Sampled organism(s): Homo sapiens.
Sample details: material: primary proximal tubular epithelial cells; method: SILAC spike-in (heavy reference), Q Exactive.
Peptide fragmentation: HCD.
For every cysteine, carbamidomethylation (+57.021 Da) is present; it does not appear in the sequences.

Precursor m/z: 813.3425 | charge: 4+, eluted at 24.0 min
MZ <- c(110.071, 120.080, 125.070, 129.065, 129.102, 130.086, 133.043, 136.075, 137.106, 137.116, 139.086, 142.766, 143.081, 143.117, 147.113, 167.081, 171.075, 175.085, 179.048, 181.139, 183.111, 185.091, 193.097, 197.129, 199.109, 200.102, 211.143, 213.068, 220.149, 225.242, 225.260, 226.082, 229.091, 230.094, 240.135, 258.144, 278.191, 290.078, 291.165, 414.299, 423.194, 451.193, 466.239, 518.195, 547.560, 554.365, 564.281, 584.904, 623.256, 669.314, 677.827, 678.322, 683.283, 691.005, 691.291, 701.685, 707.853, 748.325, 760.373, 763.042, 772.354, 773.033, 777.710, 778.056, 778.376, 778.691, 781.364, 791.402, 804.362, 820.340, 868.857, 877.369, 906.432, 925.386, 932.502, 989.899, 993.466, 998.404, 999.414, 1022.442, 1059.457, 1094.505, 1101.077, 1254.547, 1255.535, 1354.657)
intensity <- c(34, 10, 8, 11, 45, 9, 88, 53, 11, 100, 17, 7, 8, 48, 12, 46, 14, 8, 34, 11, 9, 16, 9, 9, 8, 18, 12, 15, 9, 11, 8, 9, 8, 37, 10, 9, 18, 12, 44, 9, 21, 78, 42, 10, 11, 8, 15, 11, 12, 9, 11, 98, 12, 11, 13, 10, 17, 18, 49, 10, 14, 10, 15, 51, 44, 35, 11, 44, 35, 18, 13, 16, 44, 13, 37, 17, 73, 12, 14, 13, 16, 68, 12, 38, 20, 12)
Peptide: CPPGFTQHHTSCIDNNECTSDINLCGSK with an M+1 precursor
ID confidence: 90%
Mods: only the fixed ones | Formula: C130H201N41O49S4 | Share of listed intensity explained: 40% | Cleavages seen: 12 of 27 | Observed mass: 3249.341 Da (M+1 peak) | Residues the ladder does not order: C1-H8, H9-N15, N16-E17, G26-S27
Matched peaks:
* 678.322 = y6
* 133.043 = a1
* 451.193 = y4
* 993.466 = y9
* 1094.505 = y10
* 129.102 = y1-H2O
* 291.165 = y3
* 906.432 = y8
* 791.402 = y7
* 1254.547 = y11
* 230.094 = a2
* 110.071 = imm(H)
* 989.899 = b17-NH3^2+
* 564.281 = y5
* 925.386 = b8
* 998.404 = b17^2+
* 147.113 = y1
* 683.283 = y12-H2O^2+
* 584.904 = b15^3+
* 120.080 = imm(F)
* 130.086 = y1-NH3